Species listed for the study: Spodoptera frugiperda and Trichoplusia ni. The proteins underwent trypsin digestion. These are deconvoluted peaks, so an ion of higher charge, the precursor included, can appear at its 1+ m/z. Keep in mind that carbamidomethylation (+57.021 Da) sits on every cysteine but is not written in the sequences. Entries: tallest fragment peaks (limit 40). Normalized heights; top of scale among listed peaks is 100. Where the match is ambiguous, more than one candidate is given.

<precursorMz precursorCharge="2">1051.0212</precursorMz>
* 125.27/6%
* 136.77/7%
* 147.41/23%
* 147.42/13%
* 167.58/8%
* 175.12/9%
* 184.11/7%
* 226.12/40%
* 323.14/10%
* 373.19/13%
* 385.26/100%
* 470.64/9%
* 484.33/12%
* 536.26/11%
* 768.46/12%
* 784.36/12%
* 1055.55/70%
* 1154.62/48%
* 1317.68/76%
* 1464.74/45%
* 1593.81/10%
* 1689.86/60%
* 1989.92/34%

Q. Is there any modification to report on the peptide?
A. Yes, it has cyclisation to pyroglutamate on the N-terminus.

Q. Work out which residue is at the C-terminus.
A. Arginine, i.e. R.

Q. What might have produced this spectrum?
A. [Gln->pyro-Glu]-QATQPQFYVGDDGNLVPIR (confident, 99%)

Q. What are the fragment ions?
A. 175.12 y1 | 385.26 y3 | 484.33 y4 | 768.46 y7 | 1055.55 y10 | 1154.62 y11 | 1317.68 y12 | 1464.74 y13 | 1689.86 y15 | 784.36 b7 | 226.12 QP internal

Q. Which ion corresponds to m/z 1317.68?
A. You are looking at y12 at m/z 1317.68, which corresponds to the last 12 residues (YVGDDGNLVPIR), charge 1+.

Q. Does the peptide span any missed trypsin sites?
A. No missed sites.

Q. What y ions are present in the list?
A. y1, y3, y4, y7, y10, y11, y12, y13 and y15.